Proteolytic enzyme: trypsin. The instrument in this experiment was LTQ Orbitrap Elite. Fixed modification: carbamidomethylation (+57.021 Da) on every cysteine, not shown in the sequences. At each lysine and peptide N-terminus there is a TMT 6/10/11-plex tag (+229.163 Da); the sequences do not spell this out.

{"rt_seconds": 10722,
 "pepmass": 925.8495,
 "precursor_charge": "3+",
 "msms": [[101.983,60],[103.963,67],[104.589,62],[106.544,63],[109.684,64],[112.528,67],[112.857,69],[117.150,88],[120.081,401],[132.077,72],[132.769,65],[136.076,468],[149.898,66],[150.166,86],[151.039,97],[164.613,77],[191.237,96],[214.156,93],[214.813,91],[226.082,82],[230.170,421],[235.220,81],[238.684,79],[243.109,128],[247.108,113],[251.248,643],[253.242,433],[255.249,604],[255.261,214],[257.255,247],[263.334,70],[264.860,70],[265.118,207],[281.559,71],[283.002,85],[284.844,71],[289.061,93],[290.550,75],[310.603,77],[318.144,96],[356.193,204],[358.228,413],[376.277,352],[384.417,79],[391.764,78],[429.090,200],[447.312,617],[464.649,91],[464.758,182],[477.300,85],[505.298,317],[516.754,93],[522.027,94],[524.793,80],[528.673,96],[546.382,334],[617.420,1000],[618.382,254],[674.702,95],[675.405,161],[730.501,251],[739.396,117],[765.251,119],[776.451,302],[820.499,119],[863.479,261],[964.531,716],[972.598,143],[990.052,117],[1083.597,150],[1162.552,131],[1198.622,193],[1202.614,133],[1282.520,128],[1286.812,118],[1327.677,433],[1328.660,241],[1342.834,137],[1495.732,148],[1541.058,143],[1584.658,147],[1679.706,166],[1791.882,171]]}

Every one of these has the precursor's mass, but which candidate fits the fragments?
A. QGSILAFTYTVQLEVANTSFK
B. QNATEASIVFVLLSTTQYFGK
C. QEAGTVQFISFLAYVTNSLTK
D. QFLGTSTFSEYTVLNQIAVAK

Result: D, QFLGTSTFSEYTVLNQIAVAK. Number of matched b and y ions: 2 for A, 2 for B, 2 for C and 15 for D.

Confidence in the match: 99%
Assigned peaks: {"Imm-F": 120.081, "Imm-Y": 136.076, "intact tag": 230.170, "internal NQ": 243.109, "internal YT-H2O": 247.108, "internal YT": 265.118, "internal LNQ": 356.193, "b1+": 358.228, "y1+": 376.277, "y2+": 447.312, "a2+": 477.300, "b2+": 505.298, "y3+": 546.382, "y4+": 617.420, "b3+": 618.382, "b4+": 675.405, "y5+": 730.501, "b5+": 776.451, "b6+": 863.479, "b7+": 964.531, "y7+": 972.598, "b9+": 1198.622, "b10+": 1327.677}